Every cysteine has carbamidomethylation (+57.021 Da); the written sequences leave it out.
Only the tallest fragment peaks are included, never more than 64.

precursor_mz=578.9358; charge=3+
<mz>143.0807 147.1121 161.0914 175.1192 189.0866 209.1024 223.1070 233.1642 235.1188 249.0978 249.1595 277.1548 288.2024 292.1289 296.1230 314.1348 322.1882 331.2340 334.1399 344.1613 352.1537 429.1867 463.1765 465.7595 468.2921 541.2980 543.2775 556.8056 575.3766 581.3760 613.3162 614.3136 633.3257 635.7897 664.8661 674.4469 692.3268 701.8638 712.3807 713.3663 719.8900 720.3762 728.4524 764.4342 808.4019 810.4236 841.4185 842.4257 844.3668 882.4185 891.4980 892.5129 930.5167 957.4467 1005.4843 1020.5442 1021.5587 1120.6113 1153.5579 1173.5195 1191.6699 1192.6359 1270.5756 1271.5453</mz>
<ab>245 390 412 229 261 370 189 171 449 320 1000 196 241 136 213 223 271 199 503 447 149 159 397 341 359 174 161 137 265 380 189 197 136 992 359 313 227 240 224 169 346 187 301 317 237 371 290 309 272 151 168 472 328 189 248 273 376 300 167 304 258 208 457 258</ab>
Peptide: TSYLPSEIMLHHCF - 99%
Modified residues: only the fixed ones | Chemical formula: C78H115N19O22S2 | Theoretical neutral mass: 1733.7905 Da | Precursor mass error: -2.9 ppm | Matched intensity: 24% | Bond coverage: 7 of 13 | Neutral mass: 1733.786 Da | Residues whose order the peaks leave open: T1-S2, S6-E7, M9-H11, H12-F14
Ions assigned:
- a2+, 161.09
- b2+, 189.09
- int. PSE-H2O, 296.12
- int. PSE, 314.13
- b3-H2O+, 334.14
- b3+, 352.15
- y3+, 463.18
- y10++, 635.79
- y11++, 692.33
- y6+, 844.37
- y7+, 957.45
- y9+, 1173.52
- y10+, 1270.58

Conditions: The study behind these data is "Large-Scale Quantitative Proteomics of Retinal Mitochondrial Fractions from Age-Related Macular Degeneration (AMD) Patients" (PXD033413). Sample organism: Homo sapiens. Sample details: material: retinal pigment epithelium, organelle-enriched fraction; clinical group: early AMD (Minnesota Grading System stage 2). Protein digestion was performed with trypsin. Instrument of acquisition: Orbitrap Fusion Lumos.